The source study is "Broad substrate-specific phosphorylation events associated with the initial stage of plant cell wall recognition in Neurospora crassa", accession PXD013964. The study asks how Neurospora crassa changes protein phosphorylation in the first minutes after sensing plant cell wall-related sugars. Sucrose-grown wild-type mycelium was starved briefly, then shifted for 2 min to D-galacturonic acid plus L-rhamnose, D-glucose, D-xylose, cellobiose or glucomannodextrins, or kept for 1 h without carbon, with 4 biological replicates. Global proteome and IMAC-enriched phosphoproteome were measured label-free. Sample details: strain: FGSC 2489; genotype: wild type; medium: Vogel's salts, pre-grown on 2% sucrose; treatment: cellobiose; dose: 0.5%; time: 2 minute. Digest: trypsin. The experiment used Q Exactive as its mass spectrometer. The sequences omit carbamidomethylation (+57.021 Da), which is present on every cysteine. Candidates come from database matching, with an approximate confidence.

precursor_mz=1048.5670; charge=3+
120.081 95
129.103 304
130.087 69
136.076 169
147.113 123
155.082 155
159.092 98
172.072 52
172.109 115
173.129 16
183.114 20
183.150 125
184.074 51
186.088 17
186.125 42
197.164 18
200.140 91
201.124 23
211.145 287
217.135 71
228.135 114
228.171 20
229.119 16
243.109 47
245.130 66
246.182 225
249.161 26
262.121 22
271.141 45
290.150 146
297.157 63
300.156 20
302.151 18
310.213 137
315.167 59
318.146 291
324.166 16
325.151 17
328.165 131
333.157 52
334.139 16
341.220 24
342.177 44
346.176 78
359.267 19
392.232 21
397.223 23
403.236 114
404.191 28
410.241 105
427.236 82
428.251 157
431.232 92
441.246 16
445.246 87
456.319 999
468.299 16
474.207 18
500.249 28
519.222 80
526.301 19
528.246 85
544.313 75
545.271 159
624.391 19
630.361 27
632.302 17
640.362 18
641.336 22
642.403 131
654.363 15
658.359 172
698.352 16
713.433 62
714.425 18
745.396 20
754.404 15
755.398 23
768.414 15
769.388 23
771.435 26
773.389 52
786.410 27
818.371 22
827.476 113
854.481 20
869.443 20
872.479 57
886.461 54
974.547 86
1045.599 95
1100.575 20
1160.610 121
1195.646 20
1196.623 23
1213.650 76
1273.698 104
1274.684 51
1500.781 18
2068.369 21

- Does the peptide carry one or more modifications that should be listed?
  None.

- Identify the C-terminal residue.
  Residue: lysine (K).

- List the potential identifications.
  {"EGKLPFTVVNGAPGYINLLDAFNAWPLVK": 0.99}

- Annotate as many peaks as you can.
  120.081 immonium F, 129.103 y1-H2O+, 130.087 y1-NH3+, 136.076 immonium Y, 147.113 y1+, 155.082 int(PG), 159.092 immonium W, 172.072 int(NG), 173.129 int(TV-CO), 183.114 int(TV-H2O), 183.150 int(LP-CO), 186.088 int(NA), 186.125 int(GK), 200.140 int(IN-CO), 201.124 int(TV), 211.145 int(LP), 217.135 int(PF-CO), 228.135 int(IN), 228.171 y2-H2O+, 229.119 int(LD), 243.109 int(NGA), 245.130 int(PF), 246.182 y2+, 262.121 int(FN), 271.141 int(VNG), 297.157 b3-H2O+, 300.156 int(LDA), 310.213 int(PLV), 315.167 b3+, 318.146 int(PGY), 328.165 int(PFT-H2O), 333.157 int(AFN), 334.139 int(DAF), 341.220 int(INL), 342.177 int(VNGA), 346.176 int(PFT), 359.267 y3+, 397.223 int(WPL), 404.191 int(AFNA), 410.241 b4-H2O+, 428.251 b4+, 431.232 int(PGYI), 445.246 int(PFTV), 456.319 y4+, 544.313 int(PFTVV), 545.271 int(PGYIN), 642.403 y5+, 654.363 b6-H2O+, 658.359 int(PFTVVN), 713.433 y6+, 827.476 y7+, 854.481 b8-H2O+, 872.479 b8+, 974.547 y8+, 1160.610 y10+, 1195.646 b12-H2O+, 1196.623 b12-NH3+, 1213.650 b12+, 1273.698 y11+

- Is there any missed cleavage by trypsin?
  1 (after K3).

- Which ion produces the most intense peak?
  That's y4+ at m/z 456.319, in other words the last 4 residues (PLVK), charge 1+.

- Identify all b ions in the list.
  b3, b4, b8 and b12.